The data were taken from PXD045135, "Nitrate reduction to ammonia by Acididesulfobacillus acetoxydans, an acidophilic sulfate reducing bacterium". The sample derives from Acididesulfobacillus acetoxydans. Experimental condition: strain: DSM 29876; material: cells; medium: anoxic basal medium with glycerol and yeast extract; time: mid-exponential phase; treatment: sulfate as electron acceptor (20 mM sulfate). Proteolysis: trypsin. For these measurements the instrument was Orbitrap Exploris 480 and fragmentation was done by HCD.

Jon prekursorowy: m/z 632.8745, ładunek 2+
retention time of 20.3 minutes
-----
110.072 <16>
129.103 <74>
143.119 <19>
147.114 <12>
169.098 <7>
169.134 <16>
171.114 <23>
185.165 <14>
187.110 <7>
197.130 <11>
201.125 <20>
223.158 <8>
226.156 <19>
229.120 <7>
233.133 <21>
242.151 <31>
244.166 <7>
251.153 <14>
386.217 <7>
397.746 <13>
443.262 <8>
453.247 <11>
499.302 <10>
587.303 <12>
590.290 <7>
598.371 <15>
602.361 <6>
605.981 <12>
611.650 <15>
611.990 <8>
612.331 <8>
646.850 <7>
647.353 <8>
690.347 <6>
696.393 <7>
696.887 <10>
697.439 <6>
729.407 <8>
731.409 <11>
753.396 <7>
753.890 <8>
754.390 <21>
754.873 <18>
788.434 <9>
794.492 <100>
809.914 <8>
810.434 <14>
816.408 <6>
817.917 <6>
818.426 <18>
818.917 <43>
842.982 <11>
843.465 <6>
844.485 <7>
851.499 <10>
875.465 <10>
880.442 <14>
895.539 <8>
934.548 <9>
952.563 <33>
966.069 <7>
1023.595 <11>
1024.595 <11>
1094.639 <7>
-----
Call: GLAAGTPVVINPR [0.99]
Modifications: none; Mass error: +3.6 ppm; Share of listed intensity explained: 34%; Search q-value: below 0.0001; From protein: Membrane-fusion protein (DEACI_0175, A0A8S0WQV0); Position in protein: 292-304; Taxon: Acididesulfobacillus acetoxydans; Measured neutral mass: 1263.734 Da
Annotated peaks: {"y3 +NPR": 386.217, "y4 +I": 499.302, "y5 +V": 598.371, "y6 +V": 697.439, "y7 +P": 794.492, "y7++": 397.746, "y8 +T": 895.539, "y9 +G": 952.563, "y10 +A": 1023.595, "y11 +A": 1094.639, "b2 +GL": 171.114, "b3 +A": 242.151, "y9-H2O": 934.548, "b6-H2O": 453.247, "a2": 143.119, "y10 isotope": 1024.595}